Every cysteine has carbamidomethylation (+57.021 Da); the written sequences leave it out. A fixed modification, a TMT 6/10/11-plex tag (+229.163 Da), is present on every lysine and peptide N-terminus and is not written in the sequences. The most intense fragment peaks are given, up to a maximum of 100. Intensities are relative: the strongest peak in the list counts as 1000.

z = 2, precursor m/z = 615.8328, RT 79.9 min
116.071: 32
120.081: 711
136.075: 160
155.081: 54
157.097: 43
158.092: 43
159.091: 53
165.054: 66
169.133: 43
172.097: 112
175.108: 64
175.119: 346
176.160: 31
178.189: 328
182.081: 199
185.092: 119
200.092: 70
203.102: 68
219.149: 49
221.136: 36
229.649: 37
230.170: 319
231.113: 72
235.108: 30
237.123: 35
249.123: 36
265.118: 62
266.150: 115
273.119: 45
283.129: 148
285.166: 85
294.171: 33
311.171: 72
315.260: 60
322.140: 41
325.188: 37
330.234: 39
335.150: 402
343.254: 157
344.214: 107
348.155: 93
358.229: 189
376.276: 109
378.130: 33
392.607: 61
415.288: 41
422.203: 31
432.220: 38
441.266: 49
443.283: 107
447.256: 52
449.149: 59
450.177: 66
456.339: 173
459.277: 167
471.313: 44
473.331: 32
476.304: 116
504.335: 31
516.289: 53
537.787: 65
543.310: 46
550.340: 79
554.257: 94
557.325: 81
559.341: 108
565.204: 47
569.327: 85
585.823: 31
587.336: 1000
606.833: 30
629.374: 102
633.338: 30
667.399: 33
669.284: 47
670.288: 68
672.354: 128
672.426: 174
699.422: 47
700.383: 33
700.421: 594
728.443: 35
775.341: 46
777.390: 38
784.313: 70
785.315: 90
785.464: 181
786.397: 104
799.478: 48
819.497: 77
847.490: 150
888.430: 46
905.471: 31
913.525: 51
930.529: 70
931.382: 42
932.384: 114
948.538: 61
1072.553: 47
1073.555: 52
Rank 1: QTQIFTTY
Confidence in the match: very strong
Calculated monoisotopic mass: 1229.6495 Da
Mass error: +1.3 ppm
Backbone bonds with an ion: 7 of 7
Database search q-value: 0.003
Specificity: one end was not made by the enzyme
Ions assigned:
587.336  b3+
120.081  imm. F
700.421  b4+
230.170  intact tag
182.081  y1+
358.229  b1+
672.426  a4+
459.277  b2+
136.075  imm. Y
847.490  b5+
283.129  y2+
559.341  a3+
569.327  b3-H2O+
819.497  a5+
930.529  b6-H2O+
265.118  y2-H2O+
948.538  b6+
441.266  b2-H2O+
330.234  a1+
606.833  precursor-H2O++

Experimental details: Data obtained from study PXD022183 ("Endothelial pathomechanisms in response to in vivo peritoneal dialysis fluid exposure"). The sample was obtained from Homo sapiens. The study examines how exposure to conventional glucose-based peritoneal dialysis fluid changes the proteome of peritoneal vascular endothelium. Omental arterioles were micro-dissected from biopsies of children on peritoneal dialysis and of age-matched controls with normal renal function, then compared by TMT multiplexed proteomics; a parallel in vitro endothelial cell model tested dialysis fluid with and without alanyl-glutamine. For digestion, trypsin was used. Instrument used: Q Exactive. Fragmentation used: HCD.